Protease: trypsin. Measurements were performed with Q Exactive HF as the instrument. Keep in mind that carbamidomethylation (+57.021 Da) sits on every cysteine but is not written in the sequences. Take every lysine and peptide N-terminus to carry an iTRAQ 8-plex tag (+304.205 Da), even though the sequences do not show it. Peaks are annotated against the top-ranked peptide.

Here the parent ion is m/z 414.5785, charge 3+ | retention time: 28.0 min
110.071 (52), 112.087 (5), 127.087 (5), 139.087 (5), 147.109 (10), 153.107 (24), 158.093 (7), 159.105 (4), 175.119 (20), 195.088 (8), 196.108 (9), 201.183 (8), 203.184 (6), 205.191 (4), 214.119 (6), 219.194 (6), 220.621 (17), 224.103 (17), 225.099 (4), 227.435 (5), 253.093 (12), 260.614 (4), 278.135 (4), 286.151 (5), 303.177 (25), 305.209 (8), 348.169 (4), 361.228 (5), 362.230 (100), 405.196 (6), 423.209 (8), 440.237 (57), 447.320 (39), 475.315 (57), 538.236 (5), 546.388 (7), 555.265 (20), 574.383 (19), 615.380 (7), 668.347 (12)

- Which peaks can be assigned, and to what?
  175.119: y1
303.177: y3
440.237: y4
220.621: y4^2+
555.265: y5
278.135: y5^2+
668.347: y6
362.230: b1
475.315: b2
574.383: b3
158.093: y1-NH3
286.151: y3-NH3
423.209: y4-NH3
538.236: y5-NH3
447.320: a2
546.388: a3
195.088: int. HG
225.099: int. DH-CO
253.093: int. DH
110.071: Imm-H
112.087: Imm-R-NH3

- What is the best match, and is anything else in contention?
  GLVLDHGAR
Probability correct: 99%

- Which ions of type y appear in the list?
  y1, y3, y4, y5 and y6.

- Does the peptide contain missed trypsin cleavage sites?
  No missed sites.

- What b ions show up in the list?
  b1, b2 and b3.